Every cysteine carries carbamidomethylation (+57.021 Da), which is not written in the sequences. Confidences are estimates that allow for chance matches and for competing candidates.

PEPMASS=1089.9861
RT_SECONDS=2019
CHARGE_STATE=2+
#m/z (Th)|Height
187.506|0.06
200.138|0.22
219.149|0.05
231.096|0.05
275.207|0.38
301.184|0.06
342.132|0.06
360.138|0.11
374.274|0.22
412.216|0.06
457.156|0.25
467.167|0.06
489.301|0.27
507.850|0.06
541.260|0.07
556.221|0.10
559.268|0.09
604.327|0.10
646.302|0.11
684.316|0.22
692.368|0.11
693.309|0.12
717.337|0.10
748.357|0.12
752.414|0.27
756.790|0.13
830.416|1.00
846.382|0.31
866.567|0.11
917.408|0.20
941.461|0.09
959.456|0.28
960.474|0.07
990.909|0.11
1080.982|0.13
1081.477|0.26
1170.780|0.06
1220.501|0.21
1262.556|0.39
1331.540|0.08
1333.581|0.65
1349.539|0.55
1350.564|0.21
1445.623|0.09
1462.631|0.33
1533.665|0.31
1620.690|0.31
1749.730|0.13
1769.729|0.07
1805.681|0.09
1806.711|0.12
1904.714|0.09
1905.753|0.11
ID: AKTEESAEACE[Methyl]EPEDDVKK 90%
Mods: methylation on E11
Formula: C88H143N23O39S
Calculated monoisotopic mass: 2177.9634 Da
Cleavages seen: 14 of 18
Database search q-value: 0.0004
Precursor neutral mass: 2177.958 Da
Residues the ladder does not order: A1-K2, C10-E11, P13-E14
Identified fragments: 275.21 is y(2), 374.27 is y(3), 489.30 is y(4), 604.33 is y(5), 830.42 is y(7), 959.46 is y(8), 1262.56 is y(10), 1333.58 is y(11), 1462.63 is y(12), 1533.67 is y(13), 1620.69 is y(14), 1749.73 is y(15), 200.14 is b(2), 301.18 is b(3), 559.27 is b(5), 646.30 is b(6), 717.34 is b(7), 846.38 is b(8), 917.41 is b(9), 1220.50 is b(11), 1349.54 is b(12), 1805.68 is b(16), 941.46 is y(8)-18, 1445.62 is y(12)-17, 412.22 is b(4)-18, 541.26 is b(5)-18, 1331.54 is b(12)-18, 1080.98 is prec-18^2, 1081.48 is prec-17^2, 231.10 is int TE, 360.14 is int TEE, 457.16 is int PEDD, 556.22 is int PEDDV, 684.32 is int PEDDVK

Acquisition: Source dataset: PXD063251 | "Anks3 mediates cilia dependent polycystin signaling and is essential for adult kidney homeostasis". Species of origin: Mus musculus. Recorded for this sample: strain: Pkd1 flox/flox; Pax8rtTA; TetOCre; material: primary kidney cell culture; extract: anti-Anks3 immunoprecipitate, 75 kDa gel band. Protein cleavage by trypsin. The instrument was Q Exactive Plus.